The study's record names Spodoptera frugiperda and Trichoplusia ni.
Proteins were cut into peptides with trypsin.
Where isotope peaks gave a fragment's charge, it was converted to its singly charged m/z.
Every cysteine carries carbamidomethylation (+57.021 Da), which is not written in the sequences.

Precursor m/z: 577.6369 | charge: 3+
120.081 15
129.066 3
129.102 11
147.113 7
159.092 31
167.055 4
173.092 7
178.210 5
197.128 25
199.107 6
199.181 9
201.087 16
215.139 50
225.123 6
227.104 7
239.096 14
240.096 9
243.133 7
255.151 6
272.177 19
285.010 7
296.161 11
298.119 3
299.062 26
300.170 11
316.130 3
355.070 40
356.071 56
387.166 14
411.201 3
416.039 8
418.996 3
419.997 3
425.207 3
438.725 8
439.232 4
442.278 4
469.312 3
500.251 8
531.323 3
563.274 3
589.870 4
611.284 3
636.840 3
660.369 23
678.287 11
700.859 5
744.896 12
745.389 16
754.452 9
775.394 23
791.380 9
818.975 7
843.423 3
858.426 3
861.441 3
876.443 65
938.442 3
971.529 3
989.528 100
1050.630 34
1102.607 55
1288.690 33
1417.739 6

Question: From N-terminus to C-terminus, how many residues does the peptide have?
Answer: Residues: 14.

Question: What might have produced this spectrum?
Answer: EIAEWLLTDERLDK (99%)

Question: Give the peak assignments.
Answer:
129.102  y1-18
147.113  y1
159.092  Imm-W
173.092  internal-AE-28
201.087  internal-AE
215.139  a2
225.123  b2-18
243.133  b2
272.177  internal-WL-28
296.161  b3-18
298.119  internal-EW-18
300.170  internal-WL
316.130  internal-EW
387.166  internal-AEW
425.207  b4-18
438.725  y7(2+)
500.251  internal-IAEW
531.323  y4
611.284  b5-18
660.369  y5
700.859  y11-17(2+)
744.896  y12(2+)
775.394  y6
858.426  y7-18
876.443  y7
989.528  y8
1102.607  y9
1288.690  y10
1417.739  y11